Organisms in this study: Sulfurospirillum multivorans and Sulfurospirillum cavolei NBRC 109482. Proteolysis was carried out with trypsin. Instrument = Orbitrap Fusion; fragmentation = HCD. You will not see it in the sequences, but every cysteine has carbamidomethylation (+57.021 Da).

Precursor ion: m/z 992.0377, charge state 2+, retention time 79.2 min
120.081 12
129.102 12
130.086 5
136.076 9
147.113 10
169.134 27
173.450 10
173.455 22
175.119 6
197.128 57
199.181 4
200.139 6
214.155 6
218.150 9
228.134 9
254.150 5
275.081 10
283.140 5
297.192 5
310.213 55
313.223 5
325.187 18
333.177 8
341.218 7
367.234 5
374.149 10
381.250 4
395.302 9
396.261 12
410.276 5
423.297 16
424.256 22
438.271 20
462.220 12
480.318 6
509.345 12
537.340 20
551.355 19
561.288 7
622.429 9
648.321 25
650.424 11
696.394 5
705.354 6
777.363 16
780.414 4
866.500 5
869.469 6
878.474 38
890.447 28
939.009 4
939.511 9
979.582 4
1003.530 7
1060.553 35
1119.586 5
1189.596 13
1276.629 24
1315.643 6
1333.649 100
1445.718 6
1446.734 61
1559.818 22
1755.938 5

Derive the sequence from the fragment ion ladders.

The precursor, m/z 992.0377 with charge state 2+, has neutral mass 1982.061 Da.

Starting from water plus a proton (19.018), the y series reads from the C-terminus:
y1 147.113: +128.095 = K
y2 218.150: +71.037 = A
y3 333.177: +115.027 = D
y4 462.220: +129.043 = E
y5 561.288: +99.068 = V
y6 648.321: +87.033 = S
y7 777.363: +129.042 = E
y8 890.447: +113.084 = L/I
y9 1003.530: +113.083 = L/I
y10 1060.553: +57.023 = G
y11 1189.596: +129.043 = E
y12 1276.629: +87.033 = S
y13 1333.649: +57.020 = G
y14 1446.734: +113.085 = L/I
y15 1559.818: +113.084 = L/I
y17 1755.938: +196.120 = a gap that could be P + V
Last y -> MH+ (whole peptide): 227.13 = a gap that could be A + R, or L/I + N, or Q + V

b-ion ladder, read starting at the N-terminus, from a single proton (1.007):
b ion 228.134: +227.127 = a gap that could be A + R, or L/I + N, or Q + V
b ion 325.187: +97.053 = P
b ion 424.256: +99.069 = V
b ion 537.340: +113.084 = L/I
b ion 650.424: +113.084 = L/I

Combined: [227.127 Da]PVLLGSEGLLESVEDAK. These steps give only the mass of each gap. Leu and Ile weigh the same, so both are written L.

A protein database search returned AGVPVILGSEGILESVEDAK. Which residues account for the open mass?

AGV weighs 227.127, for the gap of 227.127.
The whole peptide comes to 1982.057 Da, against 1982.061 measured.

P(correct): 0.99
Explained peaks:
129.10 → y1-H2O
130.09 → y1-NH3
147.11 → y1
169.13 → internal VP-CO
197.13 → internal VP
200.14 → a3
218.15 → y2
228.13 → b3
254.15 → internal GVP
297.19 → a4
310.21 → internal PVI
325.19 → b4
333.18 → y3
396.26 → a5
423.30 → internal PVIL
424.26 → b5
462.22 → y4
480.32 → internal PVILG
509.35 → a6
537.34 → b6
561.29 → y5
622.43 → a7
648.32 → y6
650.42 → b7
777.36 → y7
780.41 → y15^2+
869.47 → y17-H2O^2+
878.47 → y17^2+
890.45 → y8
1003.53 → y9
1060.55 → y10
1189.60 → y11
1276.63 → y12
1315.64 → y13-H2O
1333.65 → y13
1446.73 → y14
1559.82 → y15
1755.94 → y17